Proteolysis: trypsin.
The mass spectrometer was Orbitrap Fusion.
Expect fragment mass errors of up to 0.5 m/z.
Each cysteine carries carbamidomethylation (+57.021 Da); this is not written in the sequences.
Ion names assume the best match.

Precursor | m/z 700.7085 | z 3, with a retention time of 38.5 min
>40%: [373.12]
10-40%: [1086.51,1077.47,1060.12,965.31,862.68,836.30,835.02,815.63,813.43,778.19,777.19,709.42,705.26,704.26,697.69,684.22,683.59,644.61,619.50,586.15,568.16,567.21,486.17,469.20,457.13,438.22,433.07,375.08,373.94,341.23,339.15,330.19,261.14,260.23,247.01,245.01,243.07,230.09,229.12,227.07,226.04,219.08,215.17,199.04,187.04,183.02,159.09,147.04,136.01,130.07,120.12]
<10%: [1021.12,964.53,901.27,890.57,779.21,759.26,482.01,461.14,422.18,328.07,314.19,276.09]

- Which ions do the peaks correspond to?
  147.04,y1
187.04,y3 2+
219.08,a2
247.01,b2
276.09,y2
373.12,y3
373.94,y3 isotope
469.20,y4-NH3
486.17,y4
644.61,y11 2+
704.26,y6
705.26,y6 isotope
813.43,b7
1077.47,y9

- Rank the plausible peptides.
  FVPQLVEPILEMSMIPEK [99%]